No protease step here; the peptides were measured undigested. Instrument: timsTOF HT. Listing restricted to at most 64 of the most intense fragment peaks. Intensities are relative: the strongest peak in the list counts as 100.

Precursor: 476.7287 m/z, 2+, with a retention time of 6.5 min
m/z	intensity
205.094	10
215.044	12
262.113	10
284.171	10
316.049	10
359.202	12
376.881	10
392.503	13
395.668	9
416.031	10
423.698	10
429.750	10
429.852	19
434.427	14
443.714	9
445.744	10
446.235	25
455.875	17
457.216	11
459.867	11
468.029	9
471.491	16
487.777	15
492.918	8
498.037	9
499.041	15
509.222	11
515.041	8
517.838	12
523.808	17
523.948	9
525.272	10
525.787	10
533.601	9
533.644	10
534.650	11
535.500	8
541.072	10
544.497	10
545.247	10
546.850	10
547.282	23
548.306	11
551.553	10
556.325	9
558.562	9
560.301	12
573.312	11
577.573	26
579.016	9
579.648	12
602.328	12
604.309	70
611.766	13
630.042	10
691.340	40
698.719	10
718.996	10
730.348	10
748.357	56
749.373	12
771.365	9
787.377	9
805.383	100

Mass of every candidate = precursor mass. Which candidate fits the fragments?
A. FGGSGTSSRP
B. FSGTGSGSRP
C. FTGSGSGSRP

Answer: A (FGGSGTSSRP). Matches (b and y ions) = 8 for A, 2 for B and 2 for C.

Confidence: high
Peak labels: 805.383 is y9 | 604.309 is y6 | 748.357 is y8 | 691.340 is y7 | 446.235 is y4 | 547.282 is y5 | 359.202 is y3 | 205.094 is b2 | 730.348 is y8-H2O | 787.377 is y9-H2O